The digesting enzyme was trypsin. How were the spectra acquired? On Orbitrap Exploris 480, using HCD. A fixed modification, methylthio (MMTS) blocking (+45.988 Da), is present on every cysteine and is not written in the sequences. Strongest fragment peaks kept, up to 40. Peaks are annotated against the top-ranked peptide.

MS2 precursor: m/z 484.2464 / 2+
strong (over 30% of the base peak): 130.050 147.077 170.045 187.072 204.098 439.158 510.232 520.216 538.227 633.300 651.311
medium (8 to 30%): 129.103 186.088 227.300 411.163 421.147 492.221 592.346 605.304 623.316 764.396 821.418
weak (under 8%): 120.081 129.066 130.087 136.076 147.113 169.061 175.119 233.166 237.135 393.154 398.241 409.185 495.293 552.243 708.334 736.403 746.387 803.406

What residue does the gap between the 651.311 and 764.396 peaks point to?
Gap 113.085: leucine or isoleucine (L/I), residue mass 113.084.

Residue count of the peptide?
Length: 9 residues.

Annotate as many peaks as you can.
147.08 y1
204.10 y2
187.07 b2
439.16 b4
538.23 b5
651.31 b6
764.40 b7
821.42 b8
129.07 y1-H2O
130.05 y1-NH3
186.09 y2-H2O
169.06 b2-H2O
421.15 b4-H2O
520.22 b5-H2O
633.30 b6-H2O
746.39 b7-H2O
803.41 b8-H2O
411.16 a4
510.23 a5
623.32 a6
736.40 a7
237.14 internal-HV
409.19 internal-GDHV

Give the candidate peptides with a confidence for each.
#1 EGDHVIIGQ 0.99

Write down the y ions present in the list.
y1 and y2.

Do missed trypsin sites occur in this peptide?
None were missed.

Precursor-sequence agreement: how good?
By calculation the m/z is 484.2458, which means an error of +1.2 ppm.